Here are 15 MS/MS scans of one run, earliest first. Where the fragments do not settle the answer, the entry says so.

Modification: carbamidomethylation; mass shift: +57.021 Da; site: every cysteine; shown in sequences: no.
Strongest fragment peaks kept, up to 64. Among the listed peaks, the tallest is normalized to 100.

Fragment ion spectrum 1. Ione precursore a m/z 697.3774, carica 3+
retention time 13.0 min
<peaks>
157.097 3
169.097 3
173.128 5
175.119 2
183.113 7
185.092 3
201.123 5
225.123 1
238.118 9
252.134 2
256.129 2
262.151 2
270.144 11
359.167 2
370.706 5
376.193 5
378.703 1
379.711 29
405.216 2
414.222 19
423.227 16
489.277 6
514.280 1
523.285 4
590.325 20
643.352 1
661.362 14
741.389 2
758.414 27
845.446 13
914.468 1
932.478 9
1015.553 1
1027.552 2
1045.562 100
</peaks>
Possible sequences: unknown
Neutral mass: 2089.110 Da

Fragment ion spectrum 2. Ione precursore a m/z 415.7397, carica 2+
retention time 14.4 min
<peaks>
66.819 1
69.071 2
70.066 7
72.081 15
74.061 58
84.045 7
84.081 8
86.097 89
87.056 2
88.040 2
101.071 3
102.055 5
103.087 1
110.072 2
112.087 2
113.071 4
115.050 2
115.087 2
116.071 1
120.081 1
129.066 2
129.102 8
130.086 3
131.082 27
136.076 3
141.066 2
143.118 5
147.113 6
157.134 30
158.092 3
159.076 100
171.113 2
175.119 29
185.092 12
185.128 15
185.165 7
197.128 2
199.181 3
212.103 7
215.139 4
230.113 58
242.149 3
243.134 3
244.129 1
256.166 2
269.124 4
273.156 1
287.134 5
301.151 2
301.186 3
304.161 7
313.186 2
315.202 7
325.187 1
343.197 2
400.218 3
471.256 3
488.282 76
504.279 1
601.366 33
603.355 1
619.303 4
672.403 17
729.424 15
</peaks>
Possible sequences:
* TQINNIK [55%]
Neutral mass: 829.465 Da
Interpreted peaks: 86.097: immonium L/I, 488.282: y4, 230.113: b2, 74.061: a1, 601.366: y5, 729.424: y6, 84.081: immonium K-NH3, 129.102: y1-H2O, 84.045: immonium Q-NH3, 212.103: b2-H2O, 315.202: a3, 147.113: y1, 471.256: y4-NH3, 101.071: immonium Q, 301.186: y5^2+, 130.086: y1-NH3, 242.149: internal QI, 343.197: b3, 87.056: immonium N, 325.187: b3-H2O

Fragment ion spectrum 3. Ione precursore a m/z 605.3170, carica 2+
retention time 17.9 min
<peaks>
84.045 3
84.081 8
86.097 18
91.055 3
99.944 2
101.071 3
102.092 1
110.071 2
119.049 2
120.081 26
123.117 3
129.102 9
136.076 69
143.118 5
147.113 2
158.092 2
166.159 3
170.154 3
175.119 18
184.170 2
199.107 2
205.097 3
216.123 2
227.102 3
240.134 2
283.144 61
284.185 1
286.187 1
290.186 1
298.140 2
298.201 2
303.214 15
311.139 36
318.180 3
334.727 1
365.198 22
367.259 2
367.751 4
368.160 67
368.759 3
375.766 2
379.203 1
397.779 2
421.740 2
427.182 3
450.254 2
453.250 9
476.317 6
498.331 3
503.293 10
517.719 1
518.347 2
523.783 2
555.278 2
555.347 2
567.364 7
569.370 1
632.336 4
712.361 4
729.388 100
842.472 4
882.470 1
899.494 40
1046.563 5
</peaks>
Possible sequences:
* FYGILGPNGSGK [45%]
Neutral mass: 1208.619 Da
Interpreted peaks: 729.388: y8, 136.076: immonium Y, 368.160: b3, 283.144: a2, 899.494: y10, 311.139: b2, 120.081: immonium F, 365.198: y8^2+, 86.097: immonium L/I, 129.102: y1-H2O, 84.081: immonium K-NH3, 842.472: y9, 712.361: y8-NH3, 421.740: y9^2+, 147.113: y1, 450.254: y10^2+, 882.470: y10-NH3

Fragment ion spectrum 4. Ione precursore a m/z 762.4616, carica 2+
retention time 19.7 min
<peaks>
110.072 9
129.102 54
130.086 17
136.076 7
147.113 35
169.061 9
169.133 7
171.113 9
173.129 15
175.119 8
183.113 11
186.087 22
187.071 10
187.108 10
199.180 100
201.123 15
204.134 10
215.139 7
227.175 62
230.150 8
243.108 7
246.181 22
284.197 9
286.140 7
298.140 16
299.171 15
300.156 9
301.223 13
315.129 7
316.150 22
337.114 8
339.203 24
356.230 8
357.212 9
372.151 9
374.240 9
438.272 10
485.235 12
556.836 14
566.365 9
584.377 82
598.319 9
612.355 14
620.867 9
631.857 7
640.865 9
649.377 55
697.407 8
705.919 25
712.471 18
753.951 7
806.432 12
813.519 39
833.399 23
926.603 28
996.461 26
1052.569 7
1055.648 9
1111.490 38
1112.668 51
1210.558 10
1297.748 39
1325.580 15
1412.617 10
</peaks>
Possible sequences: none found
Neutral mass: 1522.909 Da

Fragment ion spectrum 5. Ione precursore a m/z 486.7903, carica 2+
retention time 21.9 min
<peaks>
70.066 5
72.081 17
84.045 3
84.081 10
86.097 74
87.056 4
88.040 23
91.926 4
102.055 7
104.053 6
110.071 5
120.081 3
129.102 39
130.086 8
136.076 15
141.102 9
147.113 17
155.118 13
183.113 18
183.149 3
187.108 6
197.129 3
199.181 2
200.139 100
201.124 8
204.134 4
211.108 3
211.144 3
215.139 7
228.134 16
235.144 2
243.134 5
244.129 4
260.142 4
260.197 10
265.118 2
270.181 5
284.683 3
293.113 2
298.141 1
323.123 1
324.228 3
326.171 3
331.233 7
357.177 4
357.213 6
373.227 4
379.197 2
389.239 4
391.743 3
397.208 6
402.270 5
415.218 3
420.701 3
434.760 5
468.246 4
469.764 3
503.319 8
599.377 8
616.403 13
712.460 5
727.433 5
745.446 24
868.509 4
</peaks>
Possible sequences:
* NIELTAAIK [99%]
Chemical formula: C43H77N11O14
Share of listed intensity explained: 66%
Backbone bonds with an ion: 7 of 8
Protein's organism: Coprothermobacter proteolyticus
Neutral mass: 971.566 Da
Interpreted peaks: 200.139: a2, 86.097: immonium L/I, 129.102: y1-H2O, 745.446: y7, 147.113: y1, 228.134: b2, 616.403: y6, 84.081: immonium K-NH3, 260.197: y2, 599.377: y6-NH3, 503.319: y5, 130.086: y1-NH3, 102.055: immonium E, 215.139: internal LT, 331.233: y3, 357.213: internal LTAA, 243.134: internal IE, 402.270: y4, 727.433: y7-H2O, 244.129: internal TAA, 373.227: y7^2+, 87.056: a1, 357.177: b3, 84.045: immonium E-H2O, 211.108: b2-NH3, 415.218: internal ELTA, 197.129: internal LT-H2O

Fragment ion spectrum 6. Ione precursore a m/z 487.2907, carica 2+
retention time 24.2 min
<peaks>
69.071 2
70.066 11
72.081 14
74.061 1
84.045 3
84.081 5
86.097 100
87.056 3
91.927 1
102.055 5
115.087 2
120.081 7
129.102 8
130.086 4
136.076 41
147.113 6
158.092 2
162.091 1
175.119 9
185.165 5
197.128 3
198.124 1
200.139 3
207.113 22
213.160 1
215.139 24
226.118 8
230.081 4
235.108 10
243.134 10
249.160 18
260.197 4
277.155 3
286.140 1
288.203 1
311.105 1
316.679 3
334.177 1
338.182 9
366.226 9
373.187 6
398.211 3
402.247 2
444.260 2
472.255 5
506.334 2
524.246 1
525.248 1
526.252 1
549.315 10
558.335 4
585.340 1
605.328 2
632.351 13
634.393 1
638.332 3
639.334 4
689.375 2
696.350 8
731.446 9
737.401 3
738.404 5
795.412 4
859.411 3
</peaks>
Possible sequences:
* IEPQFVLK [70%]
Neutral mass: 972.567 Da
Interpreted peaks: 86.097: immonium L/I, 215.139: a2, 72.081: immonium V, 70.066: immonium P, 243.134: b2, 731.446: y6, 366.226: y6^2+, 129.102: y1-H2O, 226.118: internal PQ, 120.081: immonium F, 147.113: y1, 373.187: internal PQF, 84.081: immonium K-NH3, 102.055: immonium E, 185.165: internal VL-CO, 472.255: internal PQFV, 260.197: y2, 130.086: y1-NH3, 84.045: immonium E-H2O, 506.334: y4, 634.393: y5, 585.340: internal PQFVL, 213.160: internal VL, 198.124: internal PQ-CO

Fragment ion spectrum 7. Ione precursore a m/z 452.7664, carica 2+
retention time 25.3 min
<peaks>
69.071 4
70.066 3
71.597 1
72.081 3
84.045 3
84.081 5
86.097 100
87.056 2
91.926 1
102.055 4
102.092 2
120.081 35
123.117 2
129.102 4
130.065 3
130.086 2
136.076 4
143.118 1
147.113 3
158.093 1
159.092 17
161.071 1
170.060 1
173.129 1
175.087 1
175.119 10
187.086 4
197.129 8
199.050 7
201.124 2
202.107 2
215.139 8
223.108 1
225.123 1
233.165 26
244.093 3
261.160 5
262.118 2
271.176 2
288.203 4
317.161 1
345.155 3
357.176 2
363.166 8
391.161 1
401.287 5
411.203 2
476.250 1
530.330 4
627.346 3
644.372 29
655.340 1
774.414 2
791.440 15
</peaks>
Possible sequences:
* IFNEILR [98%]
Chemical formula: C42H69N11O11
Share of listed intensity explained: 70%
Backbone bonds with an ion: 6 of 6
Protein's organism: Acetivibrio thermocellus
Neutral mass: 903.518 Da
Interpreted peaks: 86.097: immonium L/I, 120.081: immonium F, 644.372: y5, 233.165: a2, 791.440: y6, 175.119: y1, 261.160: b2, 401.287: y3, 530.330: y4, 102.055: immonium E, 288.203: y2, 244.093: internal NE, 84.045: immonium E-H2O, 627.346: y5-NH3, 271.176: y2-NH3, 262.118: internal FN, 357.176: internal NEI, 87.056: immonium N, 774.414: y6-NH3, 391.161: internal FNE, 158.093: y1-NH3

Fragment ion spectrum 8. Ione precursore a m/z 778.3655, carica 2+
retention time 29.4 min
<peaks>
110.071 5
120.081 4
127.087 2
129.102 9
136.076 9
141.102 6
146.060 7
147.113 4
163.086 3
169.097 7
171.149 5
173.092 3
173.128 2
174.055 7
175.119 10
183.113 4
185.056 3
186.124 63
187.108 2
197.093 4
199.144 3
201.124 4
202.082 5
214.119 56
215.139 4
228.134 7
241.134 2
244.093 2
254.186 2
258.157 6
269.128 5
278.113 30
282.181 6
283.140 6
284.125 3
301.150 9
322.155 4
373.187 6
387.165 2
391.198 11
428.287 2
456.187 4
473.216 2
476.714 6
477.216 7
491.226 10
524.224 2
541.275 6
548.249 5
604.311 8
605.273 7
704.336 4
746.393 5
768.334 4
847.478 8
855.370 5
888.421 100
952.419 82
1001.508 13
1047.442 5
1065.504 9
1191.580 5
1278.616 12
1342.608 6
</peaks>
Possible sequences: unidentified
Neutral mass: 1554.716 Da

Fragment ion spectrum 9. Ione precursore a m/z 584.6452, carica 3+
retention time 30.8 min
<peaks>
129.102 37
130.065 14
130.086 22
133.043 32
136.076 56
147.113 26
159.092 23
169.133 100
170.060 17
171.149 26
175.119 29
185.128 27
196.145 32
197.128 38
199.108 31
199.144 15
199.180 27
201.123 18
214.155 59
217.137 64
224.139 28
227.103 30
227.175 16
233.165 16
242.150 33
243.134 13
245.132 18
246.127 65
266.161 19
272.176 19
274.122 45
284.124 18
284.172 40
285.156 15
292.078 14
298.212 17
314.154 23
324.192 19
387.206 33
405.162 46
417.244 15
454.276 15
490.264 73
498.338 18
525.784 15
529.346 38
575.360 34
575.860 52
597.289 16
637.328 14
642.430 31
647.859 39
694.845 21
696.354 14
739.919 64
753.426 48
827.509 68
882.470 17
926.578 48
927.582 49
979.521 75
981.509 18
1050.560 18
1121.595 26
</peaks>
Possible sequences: no confident match
Neutral mass: 1750.914 Da

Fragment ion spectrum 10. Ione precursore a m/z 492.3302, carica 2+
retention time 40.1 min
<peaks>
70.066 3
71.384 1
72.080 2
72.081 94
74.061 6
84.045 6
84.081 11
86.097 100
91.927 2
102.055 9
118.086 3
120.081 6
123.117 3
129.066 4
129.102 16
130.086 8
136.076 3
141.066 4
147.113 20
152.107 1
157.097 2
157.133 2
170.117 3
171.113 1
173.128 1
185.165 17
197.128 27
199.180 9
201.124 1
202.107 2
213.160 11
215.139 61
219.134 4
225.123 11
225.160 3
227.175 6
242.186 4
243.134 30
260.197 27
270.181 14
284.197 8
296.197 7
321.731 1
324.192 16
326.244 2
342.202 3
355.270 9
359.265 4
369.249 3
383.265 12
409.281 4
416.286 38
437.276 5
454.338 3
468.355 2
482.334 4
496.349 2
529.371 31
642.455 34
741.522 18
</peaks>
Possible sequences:
* ELVLIGVLK [99%]
Chemical formula: C47H86N10O12
Share of listed intensity explained: 85%
Backbone bonds with an ion: 7 of 8
Protein's organism: Acetivibrio thermocellus
Neutral mass: 982.646 Da
Interpreted peaks: 86.097: immonium L/I, 72.081: immonium V, 215.139: a2, 416.286: y4, 642.455: y6, 529.371: y5, 243.134: b2, 260.197: y2, 147.113: y1, 741.522: y7, 185.165: internal LV-CO, 324.192: b3-H2O, 129.102: y1-H2O, 270.181: internal IGV, 383.265: internal VLIG, 84.081: immonium K-NH3, 213.160: internal LV, 225.123: b2-H2O, 102.055: a1, 199.180: internal LI-CO, 284.197: internal LIG, 130.086: y1-NH3, 84.045: immonium E-H2O, 227.175: internal LI, 437.276: b4-H2O, 242.186: y2-H2O, 359.265: y3, 342.202: b3, 157.097: internal GV, 326.244: internal LVL, 321.731: y6^2+, 171.113: internal IG

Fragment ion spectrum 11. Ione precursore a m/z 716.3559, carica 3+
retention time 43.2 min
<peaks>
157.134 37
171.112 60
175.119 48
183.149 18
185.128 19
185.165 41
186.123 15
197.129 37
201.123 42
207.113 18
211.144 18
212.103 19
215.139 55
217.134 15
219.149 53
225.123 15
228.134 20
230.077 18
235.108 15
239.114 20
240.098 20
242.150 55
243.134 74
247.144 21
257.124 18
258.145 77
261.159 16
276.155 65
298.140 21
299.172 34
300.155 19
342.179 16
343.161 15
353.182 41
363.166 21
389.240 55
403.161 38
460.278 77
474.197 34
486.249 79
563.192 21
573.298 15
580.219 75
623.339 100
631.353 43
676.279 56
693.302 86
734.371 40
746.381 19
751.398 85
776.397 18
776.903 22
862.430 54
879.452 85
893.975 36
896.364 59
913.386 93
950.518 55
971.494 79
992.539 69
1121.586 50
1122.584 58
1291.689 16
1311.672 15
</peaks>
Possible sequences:
* M[Oxidation]GFNNLYGIELQQYAIEK [99%]
Chemical formula: C97H147N23O30S
Share of listed intensity explained: 63%
Backbone bonds with an ion: 12 of 17
Protein's organism: Acetivibrio thermocellus
Neutral mass: 2146.046 Da
Interpreted peaks: 623.339: y5, 913.386: b8, 693.302: b6, 751.398: y6, 879.452: y7, 258.145: y2-H2O, 460.278: y4, 580.219: b5, 243.134: internal IE, 992.539: y8, 276.155: y2, 171.112: internal GI, 896.364: b8-NH3, 1122.584: y9 isotope, 676.279: b6-NH3, 215.139: internal IE-CO, 242.150: internal LQ, 389.240: y3, 862.430: y7-NH3, 1121.586: y9, 734.371: y6-NH3, 157.134: internal AI-CO, 363.166: internal QYA, 563.192: b5-NH3, 228.134: internal NL, 185.128: internal AI, 300.155: internal GIE, 207.113: internal YA-CO, 257.124: internal QQ, 342.179: internal NNL, 1291.689: y11, 225.123: internal IE-H2O, 235.108: internal YA

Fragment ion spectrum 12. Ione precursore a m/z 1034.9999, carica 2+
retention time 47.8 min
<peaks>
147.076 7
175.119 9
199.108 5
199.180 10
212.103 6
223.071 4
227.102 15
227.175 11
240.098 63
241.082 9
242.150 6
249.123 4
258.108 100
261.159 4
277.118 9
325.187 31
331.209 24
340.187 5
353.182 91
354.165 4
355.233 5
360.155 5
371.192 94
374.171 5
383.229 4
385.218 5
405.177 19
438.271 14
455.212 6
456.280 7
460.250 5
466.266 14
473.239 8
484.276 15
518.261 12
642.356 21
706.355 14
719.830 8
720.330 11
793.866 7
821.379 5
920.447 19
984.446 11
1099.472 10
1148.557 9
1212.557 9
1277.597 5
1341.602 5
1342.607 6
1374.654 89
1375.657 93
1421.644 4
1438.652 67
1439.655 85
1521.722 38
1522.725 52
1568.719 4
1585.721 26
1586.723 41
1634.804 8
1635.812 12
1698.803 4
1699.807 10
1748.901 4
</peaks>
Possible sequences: no confident match
Neutral mass: 2067.985 Da

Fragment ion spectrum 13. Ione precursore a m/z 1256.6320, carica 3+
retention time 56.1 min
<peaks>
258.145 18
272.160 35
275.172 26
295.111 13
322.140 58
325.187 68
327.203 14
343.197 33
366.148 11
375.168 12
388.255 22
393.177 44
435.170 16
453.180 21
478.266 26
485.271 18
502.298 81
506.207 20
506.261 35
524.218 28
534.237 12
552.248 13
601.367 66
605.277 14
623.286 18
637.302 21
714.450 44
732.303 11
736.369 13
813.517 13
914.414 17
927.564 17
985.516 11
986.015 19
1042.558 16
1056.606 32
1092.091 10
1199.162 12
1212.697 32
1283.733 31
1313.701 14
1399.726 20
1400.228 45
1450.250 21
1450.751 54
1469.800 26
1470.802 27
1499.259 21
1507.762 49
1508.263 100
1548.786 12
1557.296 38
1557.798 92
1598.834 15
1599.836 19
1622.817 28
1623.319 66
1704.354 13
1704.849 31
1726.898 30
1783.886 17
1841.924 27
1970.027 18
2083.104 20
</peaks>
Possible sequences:
* AISAYMVDTGDTELTVLKSGAEGSSEVENVIVNLQK [90%]
Chemical formula: C161H267N41O60S
Share of listed intensity explained: 75%
Backbone bonds with an ion: 13 of 35
Protein's organism: Acetivibrio thermocellus
Neutral mass: 3766.874 Da
Interpreted peaks: 1508.263: y29-NH3^2+, 1557.798: y30-NH3^2+, 502.298: y4, 325.187: b4-H2O, 601.367: y5, 1623.319: y31-NH3^2+, 322.140: internal SAY, 1450.751: y28-NH3^2+, 1507.762: y29-H2O^2+, 1400.228: y27-NH3^2+, 714.450: y6, 1557.296: y30-H2O^2+, 506.261: b5, 272.160: b3, 343.197: b4, 1056.606: y9, 1704.849: y32-NH3^2+, 1622.817: y31-H2O^2+, 1841.924: y18-H2O, 478.266: a5, 275.172: y2, 388.255: y3, 453.180: internal SAYM, 1450.250: y28-H2O^2+, 637.302: b6, 2083.104: y20-H2O, 1399.726: y27-H2O^2+, 986.015: y19-H2O^2+ isotope, 258.145: y2-NH3, 1970.027: y19-H2O, 485.271: y4-NH3, 927.564: y8, 1783.886: y34-NH3^2+, 1313.701: y25-H2O^2+, 327.203: internal NVI, 295.111: internal YM, 736.369: b7, 813.517: y7, 1704.354: y32-H2O^2+, 366.148: internal AYM, 985.516: y19-H2O^2+, 1092.091: y21-NH3^2+

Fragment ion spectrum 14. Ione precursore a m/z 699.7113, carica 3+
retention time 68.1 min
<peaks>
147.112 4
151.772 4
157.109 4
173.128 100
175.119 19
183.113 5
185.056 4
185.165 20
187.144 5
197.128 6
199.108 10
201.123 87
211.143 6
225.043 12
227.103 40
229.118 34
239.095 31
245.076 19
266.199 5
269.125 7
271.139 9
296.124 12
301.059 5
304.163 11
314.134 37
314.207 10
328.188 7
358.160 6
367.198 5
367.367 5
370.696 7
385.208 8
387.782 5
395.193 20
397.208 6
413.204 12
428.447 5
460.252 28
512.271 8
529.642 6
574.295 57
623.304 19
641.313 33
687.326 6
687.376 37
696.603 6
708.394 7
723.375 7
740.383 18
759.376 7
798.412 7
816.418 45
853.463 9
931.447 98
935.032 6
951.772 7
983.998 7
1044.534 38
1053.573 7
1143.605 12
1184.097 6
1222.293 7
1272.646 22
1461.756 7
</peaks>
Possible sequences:
* SLLPESVVEVIDEINGVER [99%]
Chemical formula: C91H153N23O33
Share of listed intensity explained: 75%
Backbone bonds with an ion: 12 of 18
Protein's organism: Methanothermobacter thermautotrophicus
Neutral mass: 2096.112 Da
Interpreted peaks: 173.128: a2, 931.447: y8, 201.123: b2, 574.295: y5, 816.418: y7, 227.103: internal PE, 1044.534: y9, 687.376: y6, 314.134: internal PES, 229.118: internal VE, 641.313: internal PESVVE, 460.252: y4, 1272.646: y11, 245.076: internal DE, 175.119: y1, 1143.605: y10, 296.124: internal PES-H2O, 413.204: internal PESV, 304.163: y2, 314.207: b3, 199.108: internal PE-CO, 271.139: internal NGV, 512.271: internal PESVV, 328.188: internal VVE, 798.412: y7-H2O, 1053.573: b10, 708.394: b7-H2O, 358.160: internal IDE, 211.143: internal LP, 183.113: b2-H2O, 157.109: y1-H2O

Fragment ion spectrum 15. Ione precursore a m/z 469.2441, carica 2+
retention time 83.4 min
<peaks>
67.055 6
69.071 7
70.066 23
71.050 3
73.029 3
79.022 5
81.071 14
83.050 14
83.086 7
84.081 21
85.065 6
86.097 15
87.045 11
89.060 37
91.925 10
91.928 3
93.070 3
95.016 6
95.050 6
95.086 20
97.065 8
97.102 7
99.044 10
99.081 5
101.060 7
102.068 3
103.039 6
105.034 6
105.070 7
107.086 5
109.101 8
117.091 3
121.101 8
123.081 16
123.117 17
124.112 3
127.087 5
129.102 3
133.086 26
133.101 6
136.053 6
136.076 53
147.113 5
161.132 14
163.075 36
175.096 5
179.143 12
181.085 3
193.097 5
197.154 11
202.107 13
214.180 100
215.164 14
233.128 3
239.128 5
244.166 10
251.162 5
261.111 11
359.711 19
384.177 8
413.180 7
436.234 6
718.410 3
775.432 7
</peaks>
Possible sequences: unassigned
Neutral mass: 936.474 Da

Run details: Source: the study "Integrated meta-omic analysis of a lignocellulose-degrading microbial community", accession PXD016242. Experimental condition: organism: SEM1b microbial consortium (Ruminiclostridium thermocellum, Coprothermobacter proteolyticus, Methanothermobacter thermautotrophicus and others); material: cells from culture; medium: spruce cellulose medium; time: 13 h. Proteins were proteolysed with trypsin. Spectra from Q Exactive, fragmentation method HCD.